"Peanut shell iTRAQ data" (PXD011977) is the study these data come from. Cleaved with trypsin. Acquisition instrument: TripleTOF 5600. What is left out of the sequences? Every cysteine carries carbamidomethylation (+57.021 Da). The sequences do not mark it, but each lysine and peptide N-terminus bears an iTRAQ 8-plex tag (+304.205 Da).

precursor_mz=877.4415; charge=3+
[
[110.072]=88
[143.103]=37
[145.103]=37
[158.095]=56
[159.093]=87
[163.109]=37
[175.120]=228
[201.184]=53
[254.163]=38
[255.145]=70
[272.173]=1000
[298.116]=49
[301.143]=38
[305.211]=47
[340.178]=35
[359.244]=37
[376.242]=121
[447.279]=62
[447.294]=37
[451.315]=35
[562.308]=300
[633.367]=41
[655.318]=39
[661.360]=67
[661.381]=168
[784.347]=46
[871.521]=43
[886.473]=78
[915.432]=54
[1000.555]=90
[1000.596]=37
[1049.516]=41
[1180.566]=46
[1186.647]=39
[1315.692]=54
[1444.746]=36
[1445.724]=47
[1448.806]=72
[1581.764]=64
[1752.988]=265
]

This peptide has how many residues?
20 residues in total.

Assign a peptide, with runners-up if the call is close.
AADVPIEWEEHYVGTEIDPR (99%)

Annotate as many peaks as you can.
immonium H 110.07, y1-NH3+ 158.10, immonium W 159.09, y1+ 175.12, y2-H2O+ 254.16, y2-NH3+ 255.15, y2+ 272.17, cleaved tag 305.21, b1+ 376.24, b2+ 447.29, b3+ 562.31, b4+ 661.38, b6+ 871.52, y8+ 886.47, b7+ 1000.56, y9+ 1049.52, b8+ 1186.65, b9+ 1315.69, b10+ 1444.75, b11+ 1581.76